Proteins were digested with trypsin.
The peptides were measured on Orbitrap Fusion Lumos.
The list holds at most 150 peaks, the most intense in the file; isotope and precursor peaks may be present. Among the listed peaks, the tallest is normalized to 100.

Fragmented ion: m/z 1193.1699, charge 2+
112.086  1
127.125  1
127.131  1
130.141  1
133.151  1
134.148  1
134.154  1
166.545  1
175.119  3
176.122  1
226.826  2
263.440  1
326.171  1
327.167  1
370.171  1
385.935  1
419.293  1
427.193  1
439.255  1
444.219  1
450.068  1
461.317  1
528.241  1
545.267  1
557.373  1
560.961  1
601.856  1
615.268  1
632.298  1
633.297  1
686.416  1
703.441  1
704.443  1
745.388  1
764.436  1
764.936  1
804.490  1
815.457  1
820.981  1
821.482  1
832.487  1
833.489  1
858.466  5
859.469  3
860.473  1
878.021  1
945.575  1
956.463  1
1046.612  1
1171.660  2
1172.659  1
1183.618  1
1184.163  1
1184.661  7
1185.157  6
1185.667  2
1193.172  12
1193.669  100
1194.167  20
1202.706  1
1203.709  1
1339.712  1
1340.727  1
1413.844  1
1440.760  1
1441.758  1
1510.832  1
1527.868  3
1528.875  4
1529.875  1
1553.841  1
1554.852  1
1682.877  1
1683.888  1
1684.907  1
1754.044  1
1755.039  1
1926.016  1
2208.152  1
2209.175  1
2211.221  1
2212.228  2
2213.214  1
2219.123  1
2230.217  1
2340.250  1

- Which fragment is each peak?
  112.086 = immonium R-NH3 | 127.125 = reporter | 127.131 = reporter | 130.141 = reporter | 133.151 = reporter | 134.148 = reporter | 134.154 = reporter | 175.119 = y1 | 176.122 = y1 13C | 326.171 = int. PID | 370.171 = y3-NH3 | 427.193 = y4-NH3 | 439.255 = int. PIDI | 444.219 = y4 | 461.317 = b1 | 528.241 = y5-NH3 | 545.267 = y5 | 557.373 = b2-NH3 | 615.268 = y6-NH3 | 632.298 = y6 | 633.297 = y6 13C | 686.416 = b3-NH3 | 703.441 = b3 | 704.443 = b3 13C | 745.388 = y7 | 764.436 = b11(2+) | 764.936 = b11(2+) 13C | 804.490 = a4 | 815.457 = b4-NH3 | 820.981 = b12(2+) | 832.487 = b4 | 833.489 = b4 13C | 858.466 = y8 | 859.469 = y8 13C | 860.473 = y8 13C2 | 945.575 = b5 | 956.463 = y9-NH3 | 1046.612 = b6 | 1183.618 = y11 | 1184.163 = precursor-H2O(2+) | 1184.661 = precursor-NH3(2+) | 1185.157 = precursor-NH3(2+) 13C | 1185.667 = precursor-NH3(2+) 13C2 | 1193.172 = precursor(2+) | 1202.706 = b8 | 1203.709 = b8 13C | 1339.712 = y13 | 1440.760 = y14 | 1441.758 = y14 13C | 1510.832 = b11-NH3 | 1527.868 = b11 | 1528.875 = b11 13C | 1529.875 = b11 13C2 | 1553.841 = y15 | 1554.852 = y15 13C | 1682.877 = y16 | 1683.888 = y16 13C | 1754.044 = b13 | 1755.039 = b13 13C | 2211.221 = b18

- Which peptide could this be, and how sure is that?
  [TMTpro]-RIEELTGVPIDIISTGPDR
Conf.: 99%

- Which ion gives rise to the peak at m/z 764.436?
  The peak at m/z 764.436 belongs to b11(2+), i.e. the first 11 residues (RIEELTGVPID), charge 2+.

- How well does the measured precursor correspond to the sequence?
  With a calculated m/z of 1193.1691, the error comes to +0.7 ppm.